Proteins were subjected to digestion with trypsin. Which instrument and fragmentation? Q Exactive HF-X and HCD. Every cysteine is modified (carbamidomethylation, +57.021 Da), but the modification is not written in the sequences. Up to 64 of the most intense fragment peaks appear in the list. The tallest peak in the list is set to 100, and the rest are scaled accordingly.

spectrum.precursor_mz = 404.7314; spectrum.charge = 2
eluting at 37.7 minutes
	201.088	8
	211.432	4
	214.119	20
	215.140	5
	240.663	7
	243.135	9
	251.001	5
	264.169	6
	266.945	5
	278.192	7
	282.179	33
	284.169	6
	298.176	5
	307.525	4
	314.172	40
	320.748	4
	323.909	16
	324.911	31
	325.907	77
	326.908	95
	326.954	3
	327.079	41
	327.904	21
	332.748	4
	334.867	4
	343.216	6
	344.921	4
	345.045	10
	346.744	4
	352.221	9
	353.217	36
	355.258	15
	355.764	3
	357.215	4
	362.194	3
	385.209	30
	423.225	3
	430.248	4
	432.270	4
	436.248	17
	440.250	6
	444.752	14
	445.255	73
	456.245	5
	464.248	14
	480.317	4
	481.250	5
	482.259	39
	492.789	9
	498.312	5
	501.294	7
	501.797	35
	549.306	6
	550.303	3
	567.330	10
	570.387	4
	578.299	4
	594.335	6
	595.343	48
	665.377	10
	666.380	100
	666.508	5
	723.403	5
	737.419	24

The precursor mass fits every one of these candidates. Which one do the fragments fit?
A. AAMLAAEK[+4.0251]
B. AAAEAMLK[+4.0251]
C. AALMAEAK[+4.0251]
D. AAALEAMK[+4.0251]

D (AAALEAMK[+4.0251]). Number of matched b and y ions: 2 for A, 5 for B, 2 for C and 9 for D.

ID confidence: high
Fragment ions: b3 (214.119) | y2-H2O (264.169) | y2 (282.179) | y5 2+ (298.176) | internal-ALE (314.172) | y3 (353.217) | internal-AALE (385.209) | b5 (456.245) | y4-H2O (464.248) | y4 (482.259) | y5 (595.343) | y6 (666.380) | y7 (737.419)